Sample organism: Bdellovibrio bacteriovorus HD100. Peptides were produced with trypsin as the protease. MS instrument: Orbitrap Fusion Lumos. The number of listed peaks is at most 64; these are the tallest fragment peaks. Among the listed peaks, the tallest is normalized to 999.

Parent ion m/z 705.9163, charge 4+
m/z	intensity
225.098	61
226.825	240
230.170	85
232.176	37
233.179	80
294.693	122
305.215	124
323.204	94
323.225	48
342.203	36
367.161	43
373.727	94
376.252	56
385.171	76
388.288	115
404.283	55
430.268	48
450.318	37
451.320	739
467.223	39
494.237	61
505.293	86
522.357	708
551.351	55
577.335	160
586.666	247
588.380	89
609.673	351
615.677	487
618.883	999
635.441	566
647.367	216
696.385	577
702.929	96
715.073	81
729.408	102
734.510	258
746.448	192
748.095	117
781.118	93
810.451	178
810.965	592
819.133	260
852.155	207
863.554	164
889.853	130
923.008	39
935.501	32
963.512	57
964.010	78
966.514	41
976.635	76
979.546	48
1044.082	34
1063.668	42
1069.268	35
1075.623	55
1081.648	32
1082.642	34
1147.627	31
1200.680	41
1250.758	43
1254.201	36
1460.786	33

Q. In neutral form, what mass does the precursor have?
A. That works out to 2819.636 Da: (m/z − 1.00728) × 4.

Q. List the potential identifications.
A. (+304.21)-AEWLK(+304.21)PATDHSLEVLAK(+304.21)
Est. probability: 0.99

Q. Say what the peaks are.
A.
b5²⁺: 618.883
y1: 451.320
y2: 522.357
b9²⁺: 810.965
b13³⁺: 696.385
y3: 635.441
b11³⁺: 615.677
y4: 734.510
b10³⁺: 586.666
y5: 863.554
cleaved tag: 305.215
b14³⁺: 729.408
b7²⁺: 702.929
b2: 505.293
internal PATD: 385.171
y6: 976.635
internal HS: 225.098
b1: 376.252
b12²⁺: 979.546
y7: 1063.668
internal HSLE: 467.223
b11²⁺: 923.008
internal LEV: 342.203
b13²⁺: 1044.082

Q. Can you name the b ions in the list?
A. b1, b2, b5, b7, b9, b10, b11, b12, b13 and b14.

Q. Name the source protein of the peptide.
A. Ferrochelatase (hemH, Q6MHT3), residues 256 to 272.

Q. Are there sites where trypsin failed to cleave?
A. Count: 0.

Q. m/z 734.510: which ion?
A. The annotation at m/z 734.510 is y4, which stands for the last 4 residues (VLAK), charge 1+.